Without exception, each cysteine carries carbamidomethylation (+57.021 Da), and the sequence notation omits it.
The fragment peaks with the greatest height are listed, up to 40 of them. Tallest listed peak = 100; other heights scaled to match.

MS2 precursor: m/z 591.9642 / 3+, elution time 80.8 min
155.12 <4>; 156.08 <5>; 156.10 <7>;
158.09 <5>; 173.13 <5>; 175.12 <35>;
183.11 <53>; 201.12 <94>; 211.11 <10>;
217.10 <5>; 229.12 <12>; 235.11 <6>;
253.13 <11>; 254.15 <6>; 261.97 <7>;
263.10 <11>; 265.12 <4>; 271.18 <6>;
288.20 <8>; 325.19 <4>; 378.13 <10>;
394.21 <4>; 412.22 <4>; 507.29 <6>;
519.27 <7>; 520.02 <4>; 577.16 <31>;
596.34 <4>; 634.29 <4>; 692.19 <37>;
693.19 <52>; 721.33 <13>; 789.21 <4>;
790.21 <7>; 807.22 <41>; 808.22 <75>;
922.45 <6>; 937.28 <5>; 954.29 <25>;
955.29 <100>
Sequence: (+26)-VQASLAEGASLSDAWSR
Certainty: 40%
Neutral mass: 1772.871 Da
Annotated peaks: [(158.09, "y(1)-NH3"), (175.12, "y(1)"), (254.15, "b(2)"), (325.19, "b(3)"), (394.21, "b(4)-H2O"), (412.22, "b(4)"), (507.29, "b(5)-H2O"), (519.27, "y(4)"), (596.34, "b(6)"), (634.29, "y(5)"), (721.33, "y(6)")]

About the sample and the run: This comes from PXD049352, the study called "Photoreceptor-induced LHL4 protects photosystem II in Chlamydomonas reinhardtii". Sample from Chlamydomonas reinhardtii. The peptides result from digestion with trypsin. Instrument used: Orbitrap Exploris 480.